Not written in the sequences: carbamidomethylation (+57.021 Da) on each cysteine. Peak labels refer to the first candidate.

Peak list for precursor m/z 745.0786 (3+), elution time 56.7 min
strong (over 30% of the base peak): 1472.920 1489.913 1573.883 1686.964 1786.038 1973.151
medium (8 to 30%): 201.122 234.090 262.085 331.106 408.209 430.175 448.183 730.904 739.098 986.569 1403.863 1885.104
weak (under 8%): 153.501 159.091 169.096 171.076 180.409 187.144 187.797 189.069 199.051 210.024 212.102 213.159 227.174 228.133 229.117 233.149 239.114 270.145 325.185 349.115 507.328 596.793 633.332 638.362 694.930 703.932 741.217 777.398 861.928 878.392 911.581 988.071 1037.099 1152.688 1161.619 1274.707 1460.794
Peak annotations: 408.209: y4, 1161.619: y10, 1274.707: y11, 1460.794: y13, 730.904: y13^2, 1573.883: y14, 1686.964: y15, 1786.038: y16, 1885.104: y17, 986.569: y18^2, 1037.099: y19^2, 262.085: b2, 349.115: b3, 448.183: b4, 331.106: b3-H2O, 430.175: b4-H2O, 234.090: a2, 201.122: int(LS), 213.159: int(VL), 227.174: int(LL), 229.117: int(VE)
Shortlist:
  CTSVVLLSVLQQLRVESSSK - high
Modifications: only the fixed ones; Molecular formula: C95H169N27O32S; Monoisotopic mass: 2232.2148 Da; Share of listed intensity explained: 53%; Neutral mass: 2232.214 Da; Order not fixed by the main ion series: S8-V9, Q11-E16, S17-K20

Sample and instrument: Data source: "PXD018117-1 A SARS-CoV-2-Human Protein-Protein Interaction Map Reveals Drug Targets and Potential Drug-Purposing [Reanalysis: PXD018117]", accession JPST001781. Cleavage enzyme: trypsin. MS used: Q Exactive Plus.